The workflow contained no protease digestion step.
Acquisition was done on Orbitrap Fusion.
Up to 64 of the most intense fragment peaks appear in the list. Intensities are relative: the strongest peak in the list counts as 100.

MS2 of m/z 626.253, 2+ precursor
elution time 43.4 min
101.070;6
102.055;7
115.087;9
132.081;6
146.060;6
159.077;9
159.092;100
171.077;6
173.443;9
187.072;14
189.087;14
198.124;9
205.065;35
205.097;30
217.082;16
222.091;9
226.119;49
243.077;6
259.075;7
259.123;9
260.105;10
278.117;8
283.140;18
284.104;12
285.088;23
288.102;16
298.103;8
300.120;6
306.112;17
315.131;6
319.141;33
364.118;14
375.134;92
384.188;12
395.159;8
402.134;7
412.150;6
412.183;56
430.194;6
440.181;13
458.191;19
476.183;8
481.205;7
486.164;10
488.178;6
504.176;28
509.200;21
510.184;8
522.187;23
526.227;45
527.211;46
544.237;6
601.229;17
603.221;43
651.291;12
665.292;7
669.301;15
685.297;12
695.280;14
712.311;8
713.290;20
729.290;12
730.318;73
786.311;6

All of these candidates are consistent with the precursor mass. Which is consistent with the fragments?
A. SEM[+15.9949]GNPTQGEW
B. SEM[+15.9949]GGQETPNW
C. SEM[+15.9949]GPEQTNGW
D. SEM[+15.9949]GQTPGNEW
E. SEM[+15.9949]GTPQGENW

It is E, SEM[+15.9949]GTPQGENW.

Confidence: 0.99
What each peak is: 205.097 y1; 319.141 y2; 730.318 y6; 217.082 b2; 364.118 b3; 522.187 b5; 488.178 y4-NH3; 712.311 y6-H2O; 713.290 y6-NH3; 300.120 b3-CH4SO; 458.191 b5-CH4SO; 504.176 b5-H2O; 601.229 b6-H2O; 729.290 b7-H2O; 786.311 b8-H2O; 189.087 a2; 283.140 int(PQG); 288.102 int(M[+15.9949]GT-H2O); 306.112 int(M[+15.9949]GT); 315.131 int(QGE); 384.188 int(GTPQ); 412.183 int(PQGE); 526.227 int(PQGEN); 101.070 immonium Q; 102.055 immonium E; 159.092 immonium W